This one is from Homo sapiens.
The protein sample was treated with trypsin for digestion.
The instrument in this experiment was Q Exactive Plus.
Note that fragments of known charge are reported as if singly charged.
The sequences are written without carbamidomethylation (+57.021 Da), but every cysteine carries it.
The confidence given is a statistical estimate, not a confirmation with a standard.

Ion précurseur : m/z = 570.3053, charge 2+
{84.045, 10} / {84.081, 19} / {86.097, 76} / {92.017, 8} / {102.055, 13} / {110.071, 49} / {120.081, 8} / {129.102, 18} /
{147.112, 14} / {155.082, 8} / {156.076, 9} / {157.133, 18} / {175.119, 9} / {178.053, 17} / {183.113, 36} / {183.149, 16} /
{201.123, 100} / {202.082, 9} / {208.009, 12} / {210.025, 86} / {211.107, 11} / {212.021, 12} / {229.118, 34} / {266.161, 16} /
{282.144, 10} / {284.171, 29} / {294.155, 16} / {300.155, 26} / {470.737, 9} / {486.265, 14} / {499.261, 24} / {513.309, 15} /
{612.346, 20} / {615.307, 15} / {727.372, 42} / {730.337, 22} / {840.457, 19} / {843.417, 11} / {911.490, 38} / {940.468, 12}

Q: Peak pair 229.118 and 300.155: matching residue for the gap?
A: Between the peaks lies a gap of 71.037, matching alanine (A), for which the residue mass is 71.037.

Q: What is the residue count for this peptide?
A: Its length is 10 residues.

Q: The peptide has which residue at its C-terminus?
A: That is lysine (K).

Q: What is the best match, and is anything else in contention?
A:
- EVALDLSQHK: 99%

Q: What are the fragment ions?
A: 201.12 a2; 86.10 imm. L/I; 110.07 imm. H; 727.37 y6; 911.49 y8; 229.12 b2; 284.17 y2; 300.16 b3; 499.26 y4; 612.35 y5; 84.08 imm. K-NH3; 840.46 y7; 129.10 y1-H2O; 266.16 y2-H2O; 147.11 y1; 102.06 a1; 211.11 b2-H2O; 84.05 imm. E-H2O; 282.14 b3-H2O